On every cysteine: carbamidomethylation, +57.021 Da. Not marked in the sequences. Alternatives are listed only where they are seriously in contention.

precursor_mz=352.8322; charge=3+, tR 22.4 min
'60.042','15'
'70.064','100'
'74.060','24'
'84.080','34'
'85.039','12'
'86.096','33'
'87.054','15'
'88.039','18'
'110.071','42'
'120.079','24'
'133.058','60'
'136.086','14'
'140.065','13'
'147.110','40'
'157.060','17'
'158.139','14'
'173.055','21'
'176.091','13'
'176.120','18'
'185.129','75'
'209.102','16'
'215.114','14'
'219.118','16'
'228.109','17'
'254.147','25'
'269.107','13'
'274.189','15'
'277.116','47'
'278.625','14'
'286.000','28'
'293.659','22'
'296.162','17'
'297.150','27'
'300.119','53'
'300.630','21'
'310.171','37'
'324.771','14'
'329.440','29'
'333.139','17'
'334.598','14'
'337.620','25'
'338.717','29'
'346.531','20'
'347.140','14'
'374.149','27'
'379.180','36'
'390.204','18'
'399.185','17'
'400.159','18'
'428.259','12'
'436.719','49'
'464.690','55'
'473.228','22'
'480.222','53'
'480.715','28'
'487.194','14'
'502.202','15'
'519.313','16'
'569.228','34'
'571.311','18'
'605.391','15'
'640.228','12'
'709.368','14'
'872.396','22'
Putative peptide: PSDFHYYK (0.85)
Molecular formula: C51H65N11O14
Calculated mass: 1055.4712 Da
Precursor error: +3.3 ppm
Matched intensity: 34%
Bonds covered: 6 of 7
Measured neutral mass: 1055.475 Da
Residues the ladder does not order: F4-H5
Peak identities:
imm. P	70.064
y1²⁺	74.060
imm. K-NH3	84.080
imm. D	88.039
imm. H	110.071
imm. F	120.079
y1	147.110
b3	300.119
y2	310.171
b6²⁺	374.149
y5²⁺	379.180
int. DFH	400.159
y3	473.228
y7²⁺	480.222
y6	872.396

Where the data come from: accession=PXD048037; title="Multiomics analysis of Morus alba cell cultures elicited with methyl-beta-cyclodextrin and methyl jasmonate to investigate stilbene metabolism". The biological material was derived from Morus alba. Recorded for this sample: material: suspension culture cells; extract: total protein, phenol extraction, tryptic digest; time: 24 h. The proteins underwent trypsin digestion. MS2 spectra: CID, acquired on 6550 iFunnel Q-TOF LC/MS.